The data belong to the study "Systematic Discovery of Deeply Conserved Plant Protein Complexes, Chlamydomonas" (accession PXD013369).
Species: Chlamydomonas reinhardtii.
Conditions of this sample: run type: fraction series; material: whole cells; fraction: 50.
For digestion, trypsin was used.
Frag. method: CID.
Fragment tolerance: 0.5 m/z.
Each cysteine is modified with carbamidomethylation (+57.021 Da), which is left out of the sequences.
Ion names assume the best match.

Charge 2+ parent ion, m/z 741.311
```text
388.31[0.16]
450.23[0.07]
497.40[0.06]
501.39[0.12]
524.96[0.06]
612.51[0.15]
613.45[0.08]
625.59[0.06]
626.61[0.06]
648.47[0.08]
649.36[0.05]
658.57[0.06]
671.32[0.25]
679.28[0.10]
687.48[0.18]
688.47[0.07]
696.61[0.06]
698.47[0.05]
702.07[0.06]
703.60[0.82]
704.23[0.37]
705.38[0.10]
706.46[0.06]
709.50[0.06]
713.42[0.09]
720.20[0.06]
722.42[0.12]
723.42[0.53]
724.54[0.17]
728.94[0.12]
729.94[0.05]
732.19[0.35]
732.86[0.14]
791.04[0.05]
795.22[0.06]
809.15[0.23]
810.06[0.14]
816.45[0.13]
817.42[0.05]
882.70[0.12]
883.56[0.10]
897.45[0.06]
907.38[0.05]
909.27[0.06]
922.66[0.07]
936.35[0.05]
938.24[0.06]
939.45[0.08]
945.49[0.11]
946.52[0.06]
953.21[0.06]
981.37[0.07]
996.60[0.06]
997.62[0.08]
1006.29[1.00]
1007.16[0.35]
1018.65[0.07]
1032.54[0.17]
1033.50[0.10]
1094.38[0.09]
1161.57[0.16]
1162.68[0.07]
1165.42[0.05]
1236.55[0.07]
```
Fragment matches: y(4) at 388.31, y(5) +I at 501.39, y(6) +W at 687.48, y(7) +E at 816.45, y(8) +E at 945.49, y(9) +S at 1032.54, y(10) +E at 1161.57, b(3) +CCE at 450.23, b(6) +SEE at 795.22, b(7) +W at 981.37, b(8) +I at 1094.38, b(9) +A at 1165.42, b(10) +A at 1236.55, precursor-H2O^2 at 732.19, y(6) M+1 at 688.47, y(7) M+1 at 817.42, y(8) M+1 at 946.52, y(9) M+1 at 1033.50, y(10) M+1 at 1162.68
Best hit: CCESEEWIAAAR, 0.99
Theoretical neutral mass: 1480.6075 Da | Matched intensity: 25% | Bond coverage: 9 of 11 | Observed mass: 1480.607 Da | Order taken from the database: A11-R12